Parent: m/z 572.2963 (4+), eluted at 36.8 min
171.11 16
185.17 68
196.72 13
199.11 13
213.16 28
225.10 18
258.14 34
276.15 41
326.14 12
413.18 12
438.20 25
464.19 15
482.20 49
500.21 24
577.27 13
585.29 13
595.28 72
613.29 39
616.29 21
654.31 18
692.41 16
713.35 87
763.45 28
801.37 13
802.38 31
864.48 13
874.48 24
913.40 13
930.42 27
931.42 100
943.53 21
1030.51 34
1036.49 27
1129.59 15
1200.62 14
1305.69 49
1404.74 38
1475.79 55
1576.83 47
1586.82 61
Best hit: TSHSSIPTAVIRPPEPPQDEK (high)
Formula: C99H160N28O34 | Calculated monoisotopic mass: 2285.1652 Da | Explained intensity: 62% | Bonds covered: 12 of 20 | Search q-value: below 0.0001 | Observed mass: 2285.156 Da
Peaks accounted for:
171.11 16 internal AV
185.17 68 internal VI-CO
196.72 13 unknown
199.11 13 internal PT
213.16 28 internal VI
225.10 18 internal SH
258.14 34 y2-H2O
276.15 41 y2
326.14 12 b3
413.18 12 b4
438.20 25 internal PPQD
464.19 15 unknown
482.20 49 b5-H2O
500.21 24 b5
577.27 13 unknown
585.29 13 unknown
595.28 72 b6-H2O
613.29 39 b6
616.29 21 y5
654.31 18 unknown
692.41 16 unknown
713.35 87 y6
763.45 28 unknown
801.37 13 unknown
802.38 31 unknown
864.48 13 unknown
874.48 24 unknown
913.40 13 unknown
930.42 27 unknown
931.42 100 unknown
943.53 21 unknown
1030.51 34 unknown
1036.49 27 y9
1129.59 15 unknown
1200.62 14 unknown
1305.69 49 y11
1404.74 38 y12
1475.79 55 y13
1576.83 47 y14
1586.82 61 unknown

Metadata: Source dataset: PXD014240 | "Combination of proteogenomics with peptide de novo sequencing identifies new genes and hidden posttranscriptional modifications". Species of origin: Sordaria macrospora. Experimental condition: strain: R19027 (wild type); genotype: wild type; genome: PRJNA391581; material: mycelium; time: 7 days; medium: BMM liquid medium; method: trypsin digestion, pH 8. Proteolysis was carried out with trypsin.